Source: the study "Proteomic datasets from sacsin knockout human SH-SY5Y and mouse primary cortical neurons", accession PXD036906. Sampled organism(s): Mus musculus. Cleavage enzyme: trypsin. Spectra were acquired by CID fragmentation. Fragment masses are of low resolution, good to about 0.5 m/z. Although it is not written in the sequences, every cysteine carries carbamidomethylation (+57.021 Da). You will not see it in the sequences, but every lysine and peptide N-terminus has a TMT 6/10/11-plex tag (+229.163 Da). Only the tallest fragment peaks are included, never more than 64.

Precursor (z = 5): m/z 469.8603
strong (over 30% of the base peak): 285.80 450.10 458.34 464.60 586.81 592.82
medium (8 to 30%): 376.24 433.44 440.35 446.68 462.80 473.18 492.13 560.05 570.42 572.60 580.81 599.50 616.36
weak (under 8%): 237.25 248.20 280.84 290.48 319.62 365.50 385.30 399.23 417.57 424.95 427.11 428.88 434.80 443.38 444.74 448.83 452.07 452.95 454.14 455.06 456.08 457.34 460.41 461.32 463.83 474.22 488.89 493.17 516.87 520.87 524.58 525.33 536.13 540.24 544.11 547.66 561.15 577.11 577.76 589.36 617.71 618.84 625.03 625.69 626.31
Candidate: TTPSPKT[Phospho]PPGSGEPPK (prob. 65%); or TTPSPKTPPGS[Phospho]GEPPK (prob. 15%); or TTPS[Phospho]PKTPPGSGEPPK (prob. 5%)
Protein's organism: Mus musculus
Peak labels (first sequence): 285.80 y(3)²⁺ | 376.24 y(1) | 450.10 precursor-H3PO4⁵⁺ | 473.18 y(2) | 474.22 y(2) M+1 | 570.42 y(3) | 616.36 b(4)